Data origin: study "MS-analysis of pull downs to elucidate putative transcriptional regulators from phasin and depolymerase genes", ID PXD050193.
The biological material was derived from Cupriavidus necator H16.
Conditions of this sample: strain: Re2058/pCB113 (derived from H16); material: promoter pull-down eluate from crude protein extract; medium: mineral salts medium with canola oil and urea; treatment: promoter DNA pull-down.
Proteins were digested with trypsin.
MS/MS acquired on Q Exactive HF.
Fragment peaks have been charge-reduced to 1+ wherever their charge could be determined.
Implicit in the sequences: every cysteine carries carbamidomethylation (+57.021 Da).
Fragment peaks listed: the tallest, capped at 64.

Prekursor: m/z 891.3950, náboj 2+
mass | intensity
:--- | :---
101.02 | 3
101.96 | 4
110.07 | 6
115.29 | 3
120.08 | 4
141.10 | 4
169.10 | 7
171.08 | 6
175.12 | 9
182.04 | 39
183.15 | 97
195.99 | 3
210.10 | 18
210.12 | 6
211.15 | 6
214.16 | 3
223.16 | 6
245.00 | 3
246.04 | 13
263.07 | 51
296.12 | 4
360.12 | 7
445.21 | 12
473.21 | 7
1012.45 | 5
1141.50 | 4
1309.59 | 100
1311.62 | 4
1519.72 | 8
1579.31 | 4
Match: DM(ox)PIPAEM(diox)FAQQAER - 40%
Labelled peaks: 175.12 = y1, 1012.45 = y8, 1141.50 = y9, 1309.59 = y11, 1519.72 = y13, 263.07 = b2, 360.12 = b3, 473.21 = b4, 296.12 = b3-CH4SO, 445.21 = a4, 141.10 = internal PA-CO, 169.10 = internal PA, 183.15 = internal PI-CO, 211.15 = internal PI, 120.08 = imm(F)